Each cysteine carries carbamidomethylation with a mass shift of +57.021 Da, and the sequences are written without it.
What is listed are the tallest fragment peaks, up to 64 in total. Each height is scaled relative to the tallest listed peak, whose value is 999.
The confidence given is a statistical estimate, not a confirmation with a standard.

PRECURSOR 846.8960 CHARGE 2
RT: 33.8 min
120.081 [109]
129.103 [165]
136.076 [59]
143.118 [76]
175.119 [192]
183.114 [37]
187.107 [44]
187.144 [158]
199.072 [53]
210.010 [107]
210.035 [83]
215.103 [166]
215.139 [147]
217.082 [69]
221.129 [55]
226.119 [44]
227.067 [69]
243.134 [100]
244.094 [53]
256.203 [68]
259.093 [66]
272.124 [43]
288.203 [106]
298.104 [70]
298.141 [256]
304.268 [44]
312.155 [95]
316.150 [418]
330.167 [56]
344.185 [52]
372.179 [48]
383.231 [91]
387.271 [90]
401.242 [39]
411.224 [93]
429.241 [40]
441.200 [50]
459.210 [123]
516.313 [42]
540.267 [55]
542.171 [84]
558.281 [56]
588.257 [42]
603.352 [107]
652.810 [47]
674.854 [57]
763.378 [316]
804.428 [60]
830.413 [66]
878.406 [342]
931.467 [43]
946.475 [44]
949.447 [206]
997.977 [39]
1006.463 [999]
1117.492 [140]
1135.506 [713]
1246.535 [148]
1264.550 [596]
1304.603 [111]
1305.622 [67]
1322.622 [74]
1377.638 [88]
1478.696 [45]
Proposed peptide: VDTLEEGADCSEVLR (secure)
Modified residues: only the fixed ones
Chemical formula: C68H113N19O29S
Theoretical neutral mass: 1691.7672 Da
Precursor mass error: +6.0 ppm
Bonds covered: 13 of 14
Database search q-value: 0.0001
Protein: Dynamin-related protein DRPA (TGGT1_267800, A0A125YR14)
Neutral mass: 1691.777 Da
Interpreted peaks:
mz,ion
175.119,y1
187.107,a2
187.144,int. TL-CO
199.072,int. DT-H2O
215.103,b2
215.139,int. TL
217.082,int. DT
243.134,int. LE
244.094,int. GAD
259.093,int. EE
288.203,y2
298.141,b3-H2O
312.155,int. DTL-H2O
316.150,b3
330.167,int. DTL
344.185,int. TLE
372.179,int. LEE
387.271,y3
411.224,b4-H2O
459.210,int. DTLE
516.313,y4
540.267,b5-H2O
558.281,b5
603.352,y5
763.378,y6
878.406,y7
949.447,y8
1006.463,y9
1117.492,y10-H2O
1135.506,y10
1246.535,y11-H2O
1264.550,y11
1377.638,y12

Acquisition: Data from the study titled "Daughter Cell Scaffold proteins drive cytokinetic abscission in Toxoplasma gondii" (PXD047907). In terms of species, the sample is from Toxoplasma gondii GT1. Experimental condition: material: tachyzoites. Enzymatic digestion was performed using trypsin. Instrument: Q Exactive.